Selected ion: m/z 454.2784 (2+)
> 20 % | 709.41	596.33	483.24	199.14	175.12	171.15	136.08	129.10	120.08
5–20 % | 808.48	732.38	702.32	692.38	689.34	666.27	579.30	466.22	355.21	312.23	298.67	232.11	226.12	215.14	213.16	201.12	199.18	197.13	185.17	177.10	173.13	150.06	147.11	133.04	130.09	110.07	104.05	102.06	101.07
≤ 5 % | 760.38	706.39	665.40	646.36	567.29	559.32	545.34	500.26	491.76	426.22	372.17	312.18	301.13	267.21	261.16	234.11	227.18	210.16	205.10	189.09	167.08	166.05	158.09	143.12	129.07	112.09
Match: VVLLGNHR
Estimated confidence: 99%
Runners-up: none found
Formula: C40H70N14O10; Calculated mass: 906.5399 Da; Matched intensity: 63%; Backbone bonds with an ion: 7 of 7
Matched peaks:
  110.07 imm H
  112.09 imm R-NH3
  158.09 y1-NH3
  171.15 a2
  175.12 y1
  185.17 internal VL-CO
  199.14 b2
  199.18 internal LL-CO
  213.16 internal VL
  227.18 internal LL
  298.67 y5^2+
  312.18 y2
  312.23 b3
  355.21 y6^2+
  426.22 y3
  466.22 y4-NH3
  483.24 y4
  579.30 y5-NH3
  596.33 y5
  692.38 y6-NH3
  709.41 y6
  808.48 y7

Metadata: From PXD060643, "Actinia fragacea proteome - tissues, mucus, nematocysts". Sample organism: Actinia fragacea. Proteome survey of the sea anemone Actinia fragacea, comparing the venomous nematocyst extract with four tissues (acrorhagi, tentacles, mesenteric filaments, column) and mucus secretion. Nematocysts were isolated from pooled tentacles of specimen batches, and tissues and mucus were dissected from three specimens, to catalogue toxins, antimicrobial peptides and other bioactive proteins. Sample details: extract: SDT buffer protein extract, trypsin digest. Proteins were cut into peptides with trypsin. MS/MS on Q Exactive HF, fragmentation by HCD.